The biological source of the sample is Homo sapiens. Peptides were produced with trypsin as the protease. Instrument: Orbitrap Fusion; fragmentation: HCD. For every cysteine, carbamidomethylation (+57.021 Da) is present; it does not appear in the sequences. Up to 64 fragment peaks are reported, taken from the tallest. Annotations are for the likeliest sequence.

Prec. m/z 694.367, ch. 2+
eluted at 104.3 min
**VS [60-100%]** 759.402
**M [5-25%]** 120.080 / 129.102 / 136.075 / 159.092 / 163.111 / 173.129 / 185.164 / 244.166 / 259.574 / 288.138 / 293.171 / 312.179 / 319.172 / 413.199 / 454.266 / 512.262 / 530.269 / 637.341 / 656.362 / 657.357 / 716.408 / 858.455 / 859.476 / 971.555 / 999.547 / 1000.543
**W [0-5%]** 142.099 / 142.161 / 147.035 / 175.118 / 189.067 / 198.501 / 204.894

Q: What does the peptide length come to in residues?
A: 13 amino acid residues.

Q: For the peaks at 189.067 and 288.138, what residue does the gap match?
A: The interval measures 99.071 and matches valine (V), residue mass 99.068.

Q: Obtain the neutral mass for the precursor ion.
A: Multiplying (m/z − 1.00728) by 2 gives a neutral mass of 1386.719 Da.

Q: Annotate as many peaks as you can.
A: 175.12 (y1 +R), 759.40 (y7), 858.46 (y8 +V), 971.56 (y9 +L), 189.07 (b2 +GM), 288.14 (b3 +V), 530.27 (b5 +EL), 512.26 (b5-H2O)

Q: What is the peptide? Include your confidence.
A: GMVELVPASDTLR
Posterior probability: 0.99
Competing matches: n/a